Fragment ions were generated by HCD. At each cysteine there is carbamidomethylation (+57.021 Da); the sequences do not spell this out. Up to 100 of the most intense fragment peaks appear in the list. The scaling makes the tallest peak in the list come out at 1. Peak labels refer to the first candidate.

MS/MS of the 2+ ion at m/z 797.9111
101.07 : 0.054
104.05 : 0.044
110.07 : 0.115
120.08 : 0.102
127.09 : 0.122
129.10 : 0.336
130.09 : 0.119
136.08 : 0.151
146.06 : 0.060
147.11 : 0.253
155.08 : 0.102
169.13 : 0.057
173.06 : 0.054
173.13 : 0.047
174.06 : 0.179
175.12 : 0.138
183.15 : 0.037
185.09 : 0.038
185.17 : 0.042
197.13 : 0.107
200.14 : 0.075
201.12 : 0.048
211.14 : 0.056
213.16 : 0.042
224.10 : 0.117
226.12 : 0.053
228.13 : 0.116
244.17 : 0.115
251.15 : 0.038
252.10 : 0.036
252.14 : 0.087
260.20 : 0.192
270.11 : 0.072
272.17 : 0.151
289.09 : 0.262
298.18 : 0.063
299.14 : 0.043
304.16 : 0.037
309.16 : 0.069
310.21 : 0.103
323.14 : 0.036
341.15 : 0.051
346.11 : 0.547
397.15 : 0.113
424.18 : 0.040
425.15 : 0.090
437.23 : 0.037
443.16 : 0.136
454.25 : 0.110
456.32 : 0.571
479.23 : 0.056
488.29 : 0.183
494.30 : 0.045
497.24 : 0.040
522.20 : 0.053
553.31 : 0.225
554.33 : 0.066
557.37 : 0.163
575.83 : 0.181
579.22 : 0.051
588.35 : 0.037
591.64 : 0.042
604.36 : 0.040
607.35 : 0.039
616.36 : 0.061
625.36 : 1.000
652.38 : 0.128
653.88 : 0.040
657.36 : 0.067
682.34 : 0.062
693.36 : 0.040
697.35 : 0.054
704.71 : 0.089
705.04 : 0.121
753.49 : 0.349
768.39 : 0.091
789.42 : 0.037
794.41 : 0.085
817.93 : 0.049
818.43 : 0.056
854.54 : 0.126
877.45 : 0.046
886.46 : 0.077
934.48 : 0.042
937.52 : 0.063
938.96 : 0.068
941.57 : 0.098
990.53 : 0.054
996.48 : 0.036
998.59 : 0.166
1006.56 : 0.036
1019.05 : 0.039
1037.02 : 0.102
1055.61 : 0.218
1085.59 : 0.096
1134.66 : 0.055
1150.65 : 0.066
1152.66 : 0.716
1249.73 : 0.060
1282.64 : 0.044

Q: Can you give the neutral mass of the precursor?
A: 1593.808 Da, the result of (m/z minus 1.00728) times 2.

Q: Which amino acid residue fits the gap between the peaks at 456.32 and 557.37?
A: The residue mass of threonine (T) is 101.05, which matches the gap of 101.05.

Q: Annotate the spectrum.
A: 147.11 [y1], 260.20 [y2], 456.32 [y4], 557.37 [y5], 753.49 [y7], 854.54 [y8], 941.57 [y9], 998.59 [y10], 1055.61 [y11], 1152.66 [y12], 625.36 [y13^2+], 174.06 [b1], 289.09 [b2], 346.11 [b3], 443.16 [b4], 129.10 [y1-H2O], 130.09 [y1-NH3], 1134.66 [y12-H2O], 616.36 [y13-H2O^2+], 425.15 [b4-H2O], 522.20 [b5-H2O], 579.22 [b6-H2O], 146.06 [a1], 127.09 [int. GP-CO], 155.08 [int. GP], 169.13 [int. PV-CO], 173.06 [int. DG], 173.13 [int. VT-CO], 185.17 [int. VI-CO], 197.13 [int. PV], 201.12 [int. VT], 213.16 [int. VI], 252.14 [int. GPP], 270.11 [int. DGP], 298.18 [int. TPV], 299.14 [int. PGGS], 309.16 [int. GPPG], 310.21 [int. PVI], 494.30 [int. PVTPV], 497.24 [int. PPGGST], 104.05 [imm M]

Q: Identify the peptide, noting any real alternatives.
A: (ac)-MDGPPGGSTPVTPVIK, probability 0.99

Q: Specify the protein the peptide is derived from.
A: Arf-GAP with Rho-GAP domain, ANK repeat and PH domain-containing protein 1 (ARAP1, Q96P48), residues 315 to 330.

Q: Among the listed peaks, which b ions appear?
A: b1, b2, b3 and b4.

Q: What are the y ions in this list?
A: y1, y2, y4, y5, y7, y8, y9, y10, y11, y12 and y13.

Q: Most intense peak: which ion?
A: For m/z 625.36, the assignment is y13^2+: the last 13 residues (PPGGSTPVTPVIK), charge 2+.